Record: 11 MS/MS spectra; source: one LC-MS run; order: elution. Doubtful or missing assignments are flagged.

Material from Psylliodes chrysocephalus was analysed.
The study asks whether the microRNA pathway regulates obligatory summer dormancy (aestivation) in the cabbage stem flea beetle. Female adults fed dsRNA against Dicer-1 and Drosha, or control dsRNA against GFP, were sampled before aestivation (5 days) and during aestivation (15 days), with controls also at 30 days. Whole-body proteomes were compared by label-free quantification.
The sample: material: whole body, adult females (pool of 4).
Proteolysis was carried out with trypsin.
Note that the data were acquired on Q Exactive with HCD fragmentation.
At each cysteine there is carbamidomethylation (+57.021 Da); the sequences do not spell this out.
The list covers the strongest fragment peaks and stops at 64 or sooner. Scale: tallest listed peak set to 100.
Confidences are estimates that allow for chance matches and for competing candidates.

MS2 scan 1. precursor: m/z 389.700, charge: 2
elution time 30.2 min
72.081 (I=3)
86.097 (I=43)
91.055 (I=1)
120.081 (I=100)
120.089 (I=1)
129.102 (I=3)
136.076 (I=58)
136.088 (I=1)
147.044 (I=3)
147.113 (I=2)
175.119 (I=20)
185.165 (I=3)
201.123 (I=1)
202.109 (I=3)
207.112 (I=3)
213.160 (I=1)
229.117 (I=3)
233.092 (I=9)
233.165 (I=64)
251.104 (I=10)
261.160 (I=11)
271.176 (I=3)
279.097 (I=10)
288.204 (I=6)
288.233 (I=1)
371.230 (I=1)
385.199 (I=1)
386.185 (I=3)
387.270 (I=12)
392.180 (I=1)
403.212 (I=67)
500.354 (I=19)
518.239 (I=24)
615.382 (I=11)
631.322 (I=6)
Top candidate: none found

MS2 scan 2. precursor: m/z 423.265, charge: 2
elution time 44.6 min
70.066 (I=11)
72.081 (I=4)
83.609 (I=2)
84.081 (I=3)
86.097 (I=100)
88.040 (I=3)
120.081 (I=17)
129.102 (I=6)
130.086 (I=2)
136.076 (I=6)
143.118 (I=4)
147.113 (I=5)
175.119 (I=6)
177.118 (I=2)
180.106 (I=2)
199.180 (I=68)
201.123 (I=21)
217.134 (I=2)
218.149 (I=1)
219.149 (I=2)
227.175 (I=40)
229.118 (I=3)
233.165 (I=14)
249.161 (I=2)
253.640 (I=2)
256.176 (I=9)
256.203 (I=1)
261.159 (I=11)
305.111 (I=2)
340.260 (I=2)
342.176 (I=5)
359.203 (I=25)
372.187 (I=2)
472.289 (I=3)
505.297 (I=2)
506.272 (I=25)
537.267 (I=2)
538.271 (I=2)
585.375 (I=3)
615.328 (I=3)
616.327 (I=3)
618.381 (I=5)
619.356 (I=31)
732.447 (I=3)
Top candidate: LLIFPSR
Match confidence: likely, 80%
Runners-up: -
Peak identities:
70.066 (I=11) = imm(P)
72.081 (I=4) = ?
83.609 (I=2) = ?
84.081 (I=3) = ?
86.097 (I=100) = imm(L/I)
88.040 (I=3) = ?
120.081 (I=17) = imm(F)
129.102 (I=6) = ?
130.086 (I=2) = ?
136.076 (I=6) = ?
143.118 (I=4) = ?
147.113 (I=5) = ?
175.119 (I=6) = y_1+
177.118 (I=2) = ?
180.106 (I=2) = ?
199.180 (I=68) = a_2+
201.123 (I=21) = ?
217.134 (I=2) = ?
218.149 (I=1) = ?
219.149 (I=2) = ?
227.175 (I=40) = b_2+
229.118 (I=3) = ?
233.165 (I=14) = internal IF-CO
249.161 (I=2) = ?
253.640 (I=2) = y_4++
256.176 (I=9) = ?
256.203 (I=1) = ?
261.159 (I=11) = internal IF
305.111 (I=2) = ?
340.260 (I=2) = b_3+
342.176 (I=5) = y_3-NH3+
359.203 (I=25) = y_3+
372.187 (I=2) = ?
472.289 (I=3) = ?
505.297 (I=2) = ?
506.272 (I=25) = y_4+
537.267 (I=2) = ?
538.271 (I=2) = ?
585.375 (I=3) = ?
615.328 (I=3) = ?
616.327 (I=3) = ?
618.381 (I=5) = ?
619.356 (I=31) = y_5+
732.447 (I=3) = y_6+

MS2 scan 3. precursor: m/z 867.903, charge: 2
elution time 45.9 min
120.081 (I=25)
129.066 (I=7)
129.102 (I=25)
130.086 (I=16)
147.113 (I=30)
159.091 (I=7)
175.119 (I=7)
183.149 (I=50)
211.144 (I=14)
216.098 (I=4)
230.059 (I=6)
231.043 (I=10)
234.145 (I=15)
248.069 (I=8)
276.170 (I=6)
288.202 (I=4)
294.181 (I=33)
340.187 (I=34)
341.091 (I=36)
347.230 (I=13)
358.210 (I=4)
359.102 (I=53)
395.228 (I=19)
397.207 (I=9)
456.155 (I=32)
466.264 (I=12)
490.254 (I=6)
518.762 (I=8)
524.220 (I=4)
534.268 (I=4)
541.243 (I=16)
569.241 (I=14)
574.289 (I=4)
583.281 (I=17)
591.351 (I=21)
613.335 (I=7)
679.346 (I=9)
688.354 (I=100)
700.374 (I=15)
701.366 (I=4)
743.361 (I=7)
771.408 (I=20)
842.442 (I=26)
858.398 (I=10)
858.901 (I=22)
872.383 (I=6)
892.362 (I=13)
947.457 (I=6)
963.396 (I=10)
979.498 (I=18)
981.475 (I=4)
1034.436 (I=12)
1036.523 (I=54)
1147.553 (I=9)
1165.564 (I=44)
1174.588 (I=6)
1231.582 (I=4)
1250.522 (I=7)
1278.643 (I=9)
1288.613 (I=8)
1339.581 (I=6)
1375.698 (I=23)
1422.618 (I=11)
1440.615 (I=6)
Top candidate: no reliable match

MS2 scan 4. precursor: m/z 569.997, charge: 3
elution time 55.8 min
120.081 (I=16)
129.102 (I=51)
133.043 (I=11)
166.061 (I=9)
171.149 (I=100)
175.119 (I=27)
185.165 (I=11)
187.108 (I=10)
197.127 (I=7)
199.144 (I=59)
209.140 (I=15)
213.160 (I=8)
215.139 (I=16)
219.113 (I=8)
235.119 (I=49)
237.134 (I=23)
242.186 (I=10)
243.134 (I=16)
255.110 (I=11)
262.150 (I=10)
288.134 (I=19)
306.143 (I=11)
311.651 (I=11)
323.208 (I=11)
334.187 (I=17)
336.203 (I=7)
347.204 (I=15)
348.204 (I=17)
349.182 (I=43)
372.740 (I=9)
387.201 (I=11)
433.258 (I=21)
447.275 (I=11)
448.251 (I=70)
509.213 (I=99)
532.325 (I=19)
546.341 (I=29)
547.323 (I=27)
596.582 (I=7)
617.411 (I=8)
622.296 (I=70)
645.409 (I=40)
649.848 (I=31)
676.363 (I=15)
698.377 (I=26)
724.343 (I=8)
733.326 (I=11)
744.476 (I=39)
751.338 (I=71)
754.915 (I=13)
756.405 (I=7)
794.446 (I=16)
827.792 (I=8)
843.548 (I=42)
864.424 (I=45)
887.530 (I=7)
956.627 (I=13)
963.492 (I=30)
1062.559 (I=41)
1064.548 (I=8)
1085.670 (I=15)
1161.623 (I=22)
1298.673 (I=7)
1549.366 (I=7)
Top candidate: unassigned

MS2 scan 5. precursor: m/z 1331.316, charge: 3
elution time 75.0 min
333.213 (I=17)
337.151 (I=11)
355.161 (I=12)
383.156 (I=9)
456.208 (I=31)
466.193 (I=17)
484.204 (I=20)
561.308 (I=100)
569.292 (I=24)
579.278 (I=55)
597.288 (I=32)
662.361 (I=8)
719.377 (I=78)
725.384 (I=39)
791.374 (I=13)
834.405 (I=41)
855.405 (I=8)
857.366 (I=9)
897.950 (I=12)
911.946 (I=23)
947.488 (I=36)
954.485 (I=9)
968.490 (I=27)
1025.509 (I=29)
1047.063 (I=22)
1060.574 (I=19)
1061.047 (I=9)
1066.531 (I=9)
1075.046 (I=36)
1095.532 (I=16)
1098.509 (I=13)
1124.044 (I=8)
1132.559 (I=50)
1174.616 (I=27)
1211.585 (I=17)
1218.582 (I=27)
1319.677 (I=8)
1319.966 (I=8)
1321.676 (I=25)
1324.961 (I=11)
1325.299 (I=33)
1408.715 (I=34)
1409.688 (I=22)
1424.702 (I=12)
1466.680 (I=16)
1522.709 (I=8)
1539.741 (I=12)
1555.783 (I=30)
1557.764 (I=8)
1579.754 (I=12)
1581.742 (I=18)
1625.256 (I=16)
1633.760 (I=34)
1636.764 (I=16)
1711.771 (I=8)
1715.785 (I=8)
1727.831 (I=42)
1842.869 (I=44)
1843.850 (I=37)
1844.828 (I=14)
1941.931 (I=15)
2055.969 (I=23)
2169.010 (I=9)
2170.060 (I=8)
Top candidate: none found

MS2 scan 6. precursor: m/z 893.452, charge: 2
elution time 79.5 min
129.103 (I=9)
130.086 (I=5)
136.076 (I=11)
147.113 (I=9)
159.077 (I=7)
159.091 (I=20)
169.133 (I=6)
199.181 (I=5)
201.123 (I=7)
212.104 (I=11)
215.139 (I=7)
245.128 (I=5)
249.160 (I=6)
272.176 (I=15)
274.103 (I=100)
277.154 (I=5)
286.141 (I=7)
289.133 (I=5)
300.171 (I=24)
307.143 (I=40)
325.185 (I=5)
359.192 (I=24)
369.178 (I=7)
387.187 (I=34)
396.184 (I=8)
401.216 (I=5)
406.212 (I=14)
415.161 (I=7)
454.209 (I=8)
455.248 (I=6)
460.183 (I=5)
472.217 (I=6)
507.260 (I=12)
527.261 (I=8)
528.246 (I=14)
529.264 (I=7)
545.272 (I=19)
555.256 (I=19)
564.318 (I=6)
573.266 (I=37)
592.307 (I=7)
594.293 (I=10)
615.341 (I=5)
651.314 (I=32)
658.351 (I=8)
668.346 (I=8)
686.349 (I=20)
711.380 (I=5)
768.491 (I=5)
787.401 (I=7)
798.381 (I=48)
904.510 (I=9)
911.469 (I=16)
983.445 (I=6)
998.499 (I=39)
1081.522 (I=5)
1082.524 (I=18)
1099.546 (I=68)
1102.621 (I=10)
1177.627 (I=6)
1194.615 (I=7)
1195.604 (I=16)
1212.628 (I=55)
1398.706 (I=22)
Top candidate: no confident match

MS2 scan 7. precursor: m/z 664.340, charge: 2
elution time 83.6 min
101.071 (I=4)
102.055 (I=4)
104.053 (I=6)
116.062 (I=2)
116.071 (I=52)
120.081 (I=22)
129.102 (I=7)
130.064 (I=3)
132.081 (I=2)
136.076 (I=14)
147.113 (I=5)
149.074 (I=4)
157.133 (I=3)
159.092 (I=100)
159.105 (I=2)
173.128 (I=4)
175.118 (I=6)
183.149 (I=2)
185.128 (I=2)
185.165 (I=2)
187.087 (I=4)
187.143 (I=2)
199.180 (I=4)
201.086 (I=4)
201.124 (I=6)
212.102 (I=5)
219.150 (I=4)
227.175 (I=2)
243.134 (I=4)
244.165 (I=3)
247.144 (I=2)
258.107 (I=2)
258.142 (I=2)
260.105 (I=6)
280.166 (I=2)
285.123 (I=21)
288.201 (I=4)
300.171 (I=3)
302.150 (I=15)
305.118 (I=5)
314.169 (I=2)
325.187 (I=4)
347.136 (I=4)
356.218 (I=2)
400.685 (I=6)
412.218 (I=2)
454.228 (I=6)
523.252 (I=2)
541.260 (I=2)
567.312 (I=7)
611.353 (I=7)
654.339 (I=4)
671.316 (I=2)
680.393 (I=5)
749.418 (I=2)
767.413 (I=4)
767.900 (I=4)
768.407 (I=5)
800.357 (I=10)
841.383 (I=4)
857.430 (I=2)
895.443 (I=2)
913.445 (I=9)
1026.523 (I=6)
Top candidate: MQSPNIELLWP
Match confidence: very likely, 95%
Runners-up: -
Share of listed intensity explained: 59%
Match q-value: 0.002
Peak identities:
101.071 (I=4) = imm(Q)
102.055 (I=4) = imm(E)
104.053 (I=6) = imm(M)
116.062 (I=2) = ?
116.071 (I=52) = y_1+
120.081 (I=22) = ?
129.102 (I=7) = ?
130.064 (I=3) = ?
132.081 (I=2) = ?
136.076 (I=14) = ?
147.113 (I=5) = ?
149.074 (I=4) = ?
157.133 (I=3) = ?
159.092 (I=100) = imm(W)
159.105 (I=2) = ?
173.128 (I=4) = ?
175.118 (I=6) = ?
183.149 (I=2) = ?
185.128 (I=2) = ?
185.165 (I=2) = ?
187.087 (I=4) = ?
187.143 (I=2) = ?
199.180 (I=4) = internal LL-CO
201.086 (I=4) = ?
201.124 (I=6) = ?
212.102 (I=5) = internal PN
219.150 (I=4) = ?
227.175 (I=2) = internal LL
243.134 (I=4) = internal IE
244.165 (I=3) = ?
247.144 (I=2) = ?
258.107 (I=2) = ?
258.142 (I=2) = ?
260.105 (I=6) = b_2+
280.166 (I=2) = ?
285.123 (I=21) = ?
288.201 (I=4) = ?
300.171 (I=3) = internal LW
302.150 (I=15) = y_2+
305.118 (I=5) = ?
314.169 (I=2) = ?
325.187 (I=4) = internal PNI
347.136 (I=4) = b_3+
356.218 (I=2) = internal IEL
400.685 (I=6) = ?
412.218 (I=2) = internal SPNI
454.228 (I=6) = internal PNIE
523.252 (I=2) = ?
541.260 (I=2) = ?
567.312 (I=7) = internal PNIEL
611.353 (I=7) = ?
654.339 (I=4) = ?
671.316 (I=2) = b_6+
680.393 (I=5) = internal PNIELL
749.418 (I=2) = ?
767.413 (I=4) = ?
767.900 (I=4) = ?
768.407 (I=5) = ?
800.357 (I=10) = b_7+
841.383 (I=4) = ?
857.430 (I=2) = ?
895.443 (I=2) = b_8-H2O+
913.445 (I=9) = b_8+
1026.523 (I=6) = b_9+

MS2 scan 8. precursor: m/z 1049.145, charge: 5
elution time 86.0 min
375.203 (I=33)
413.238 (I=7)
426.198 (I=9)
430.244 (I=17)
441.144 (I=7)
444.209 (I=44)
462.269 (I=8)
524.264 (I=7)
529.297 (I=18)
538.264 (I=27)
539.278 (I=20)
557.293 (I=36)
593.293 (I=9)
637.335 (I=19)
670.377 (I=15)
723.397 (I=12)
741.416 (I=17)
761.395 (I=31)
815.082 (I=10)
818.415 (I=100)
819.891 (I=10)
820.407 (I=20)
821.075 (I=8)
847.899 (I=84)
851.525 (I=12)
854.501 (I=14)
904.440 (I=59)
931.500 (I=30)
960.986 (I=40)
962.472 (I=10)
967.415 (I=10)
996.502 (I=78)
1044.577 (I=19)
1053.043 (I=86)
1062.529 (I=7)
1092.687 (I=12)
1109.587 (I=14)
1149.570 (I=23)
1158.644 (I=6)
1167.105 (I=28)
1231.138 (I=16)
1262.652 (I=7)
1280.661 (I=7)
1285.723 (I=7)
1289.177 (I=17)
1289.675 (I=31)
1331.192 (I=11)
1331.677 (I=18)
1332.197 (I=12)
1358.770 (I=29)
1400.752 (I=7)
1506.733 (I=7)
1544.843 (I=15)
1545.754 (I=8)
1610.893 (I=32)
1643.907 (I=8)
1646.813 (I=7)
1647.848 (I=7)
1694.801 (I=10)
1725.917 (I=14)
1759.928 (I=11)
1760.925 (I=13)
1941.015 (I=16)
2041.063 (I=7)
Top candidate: no reliable match

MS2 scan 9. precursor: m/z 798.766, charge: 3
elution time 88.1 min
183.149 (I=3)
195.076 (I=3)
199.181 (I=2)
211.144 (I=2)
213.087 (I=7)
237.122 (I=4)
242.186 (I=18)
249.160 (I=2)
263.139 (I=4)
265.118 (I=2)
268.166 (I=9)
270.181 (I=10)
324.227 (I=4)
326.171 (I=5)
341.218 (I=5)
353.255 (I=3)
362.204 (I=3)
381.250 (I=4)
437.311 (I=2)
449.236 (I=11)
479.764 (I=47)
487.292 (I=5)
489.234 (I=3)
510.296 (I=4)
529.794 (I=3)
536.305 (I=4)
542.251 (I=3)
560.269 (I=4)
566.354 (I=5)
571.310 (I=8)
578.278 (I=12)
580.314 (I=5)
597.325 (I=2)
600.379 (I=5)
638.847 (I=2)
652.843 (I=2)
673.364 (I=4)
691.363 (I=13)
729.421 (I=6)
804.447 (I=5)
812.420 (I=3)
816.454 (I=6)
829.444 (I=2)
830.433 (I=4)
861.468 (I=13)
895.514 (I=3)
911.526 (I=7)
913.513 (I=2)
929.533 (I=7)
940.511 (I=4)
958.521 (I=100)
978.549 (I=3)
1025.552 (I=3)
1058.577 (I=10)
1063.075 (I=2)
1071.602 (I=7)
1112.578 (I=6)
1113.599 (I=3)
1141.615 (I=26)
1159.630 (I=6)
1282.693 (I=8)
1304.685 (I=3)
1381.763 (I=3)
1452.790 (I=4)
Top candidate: none found

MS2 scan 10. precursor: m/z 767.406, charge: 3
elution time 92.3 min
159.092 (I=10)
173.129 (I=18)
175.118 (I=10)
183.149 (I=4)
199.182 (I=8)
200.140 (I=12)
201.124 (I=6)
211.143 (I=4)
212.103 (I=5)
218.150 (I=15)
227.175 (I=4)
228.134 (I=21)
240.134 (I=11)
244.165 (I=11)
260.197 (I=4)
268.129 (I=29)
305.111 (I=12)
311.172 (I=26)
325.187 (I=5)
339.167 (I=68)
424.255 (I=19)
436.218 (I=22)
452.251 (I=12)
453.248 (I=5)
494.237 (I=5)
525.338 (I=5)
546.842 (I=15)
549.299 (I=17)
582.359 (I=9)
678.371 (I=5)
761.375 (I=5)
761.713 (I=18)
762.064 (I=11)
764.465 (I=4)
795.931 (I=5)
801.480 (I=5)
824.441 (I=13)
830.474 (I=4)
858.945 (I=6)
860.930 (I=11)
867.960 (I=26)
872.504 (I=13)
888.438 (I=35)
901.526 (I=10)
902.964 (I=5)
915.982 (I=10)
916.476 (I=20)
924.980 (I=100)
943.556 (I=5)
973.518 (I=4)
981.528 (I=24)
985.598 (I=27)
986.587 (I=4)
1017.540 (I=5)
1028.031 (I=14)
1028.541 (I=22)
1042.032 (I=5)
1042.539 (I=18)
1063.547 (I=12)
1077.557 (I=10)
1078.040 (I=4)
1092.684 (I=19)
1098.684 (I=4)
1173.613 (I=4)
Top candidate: no reliable match

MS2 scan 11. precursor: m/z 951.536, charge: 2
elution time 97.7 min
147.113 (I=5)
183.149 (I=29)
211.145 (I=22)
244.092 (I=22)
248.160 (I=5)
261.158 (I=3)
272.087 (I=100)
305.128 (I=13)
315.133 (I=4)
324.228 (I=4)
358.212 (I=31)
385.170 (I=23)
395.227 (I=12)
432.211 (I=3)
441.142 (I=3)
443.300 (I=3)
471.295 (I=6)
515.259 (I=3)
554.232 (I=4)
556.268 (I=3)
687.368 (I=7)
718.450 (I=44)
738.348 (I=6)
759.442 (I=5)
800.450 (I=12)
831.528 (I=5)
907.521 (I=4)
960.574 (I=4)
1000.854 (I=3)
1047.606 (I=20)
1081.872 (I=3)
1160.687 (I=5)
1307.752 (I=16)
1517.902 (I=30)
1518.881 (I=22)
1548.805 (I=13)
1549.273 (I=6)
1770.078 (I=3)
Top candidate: none found